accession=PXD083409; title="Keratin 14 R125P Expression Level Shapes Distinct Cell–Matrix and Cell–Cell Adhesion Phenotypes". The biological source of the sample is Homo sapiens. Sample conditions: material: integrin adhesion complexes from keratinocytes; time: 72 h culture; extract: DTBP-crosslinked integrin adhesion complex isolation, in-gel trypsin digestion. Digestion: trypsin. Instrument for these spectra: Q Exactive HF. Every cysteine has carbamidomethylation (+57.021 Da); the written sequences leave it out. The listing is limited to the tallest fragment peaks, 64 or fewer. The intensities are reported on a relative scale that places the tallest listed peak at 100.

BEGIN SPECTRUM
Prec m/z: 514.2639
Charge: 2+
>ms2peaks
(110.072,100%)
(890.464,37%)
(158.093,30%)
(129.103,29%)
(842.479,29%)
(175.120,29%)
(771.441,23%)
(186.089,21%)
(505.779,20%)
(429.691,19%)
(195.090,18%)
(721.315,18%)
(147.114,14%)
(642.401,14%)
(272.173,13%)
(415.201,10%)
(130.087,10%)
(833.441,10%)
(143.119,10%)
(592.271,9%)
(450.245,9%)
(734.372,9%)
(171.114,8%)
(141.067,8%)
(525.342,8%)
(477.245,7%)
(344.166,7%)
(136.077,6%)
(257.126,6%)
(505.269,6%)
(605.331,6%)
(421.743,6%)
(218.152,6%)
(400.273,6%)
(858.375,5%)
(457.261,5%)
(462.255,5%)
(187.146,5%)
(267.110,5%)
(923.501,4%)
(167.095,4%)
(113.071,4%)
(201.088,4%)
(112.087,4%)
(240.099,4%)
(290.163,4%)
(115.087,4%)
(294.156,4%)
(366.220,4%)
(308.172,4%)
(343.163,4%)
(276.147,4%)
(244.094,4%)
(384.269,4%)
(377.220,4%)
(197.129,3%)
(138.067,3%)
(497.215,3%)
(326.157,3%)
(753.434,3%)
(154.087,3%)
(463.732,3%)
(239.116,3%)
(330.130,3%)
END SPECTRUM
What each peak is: 110.072 immonium H; 112.087 immonium R-NH3; 158.093 y1-NH3; 167.095 a2; 175.120 y1; 195.090 b2; 276.147 b3-H2O; 294.156 b3; 605.331 y5; 734.372 y6; 833.441 y7; 890.464 y8
Call: HGVESTLER (prob. 0.99)
Formula: C42H70N14O16
Monoisotopic mass: 1026.5094 Da
Species: Homo sapiens
Measured neutral mass: 1026.513 Da
Residues the ladder does not order: S5-E8